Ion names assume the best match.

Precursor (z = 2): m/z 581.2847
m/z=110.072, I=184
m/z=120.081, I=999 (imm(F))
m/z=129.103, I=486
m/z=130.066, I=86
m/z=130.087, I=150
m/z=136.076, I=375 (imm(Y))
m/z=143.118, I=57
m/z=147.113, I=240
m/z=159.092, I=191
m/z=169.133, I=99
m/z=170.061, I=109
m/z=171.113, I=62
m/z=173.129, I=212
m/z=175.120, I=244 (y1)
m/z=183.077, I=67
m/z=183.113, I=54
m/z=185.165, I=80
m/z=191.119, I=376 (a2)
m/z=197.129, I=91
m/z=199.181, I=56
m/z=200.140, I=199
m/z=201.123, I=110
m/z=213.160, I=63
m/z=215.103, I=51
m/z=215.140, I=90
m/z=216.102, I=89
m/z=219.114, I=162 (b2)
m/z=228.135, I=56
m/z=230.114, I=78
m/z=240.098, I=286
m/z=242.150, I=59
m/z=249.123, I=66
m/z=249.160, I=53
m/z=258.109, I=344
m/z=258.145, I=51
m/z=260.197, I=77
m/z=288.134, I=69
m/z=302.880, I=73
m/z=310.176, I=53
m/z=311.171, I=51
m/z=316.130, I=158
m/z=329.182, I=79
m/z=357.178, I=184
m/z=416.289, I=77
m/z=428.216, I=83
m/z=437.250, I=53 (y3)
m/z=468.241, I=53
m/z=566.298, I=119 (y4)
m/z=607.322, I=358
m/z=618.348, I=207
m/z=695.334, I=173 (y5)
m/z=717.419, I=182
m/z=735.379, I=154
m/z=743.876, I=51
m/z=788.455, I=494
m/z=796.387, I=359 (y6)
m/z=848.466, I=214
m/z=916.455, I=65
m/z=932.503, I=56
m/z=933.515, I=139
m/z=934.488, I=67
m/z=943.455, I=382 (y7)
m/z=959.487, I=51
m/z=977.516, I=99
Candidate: AFFTEEYVR
How sure: 99%
Monoisotopic mass: 1160.5502 Da | Explained intensity: 32% | Bond coverage: 6 of 8 | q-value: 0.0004 | Residues the ladder does not order: A1-F2, Y7-V8

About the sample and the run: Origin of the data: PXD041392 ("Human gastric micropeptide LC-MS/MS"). The biological source of the sample is Homo sapiens. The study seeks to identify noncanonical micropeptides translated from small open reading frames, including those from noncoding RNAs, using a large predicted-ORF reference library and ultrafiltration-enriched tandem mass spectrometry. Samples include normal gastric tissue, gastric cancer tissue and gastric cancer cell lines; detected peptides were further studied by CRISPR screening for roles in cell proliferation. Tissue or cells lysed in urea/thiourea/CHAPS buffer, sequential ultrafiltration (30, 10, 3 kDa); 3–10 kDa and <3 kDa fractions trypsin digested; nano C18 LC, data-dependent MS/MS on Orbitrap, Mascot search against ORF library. Proteins were digested with trypsin. The fragmentation method was HCD, and the measurements were made on Orbitrap Fusion Lumos.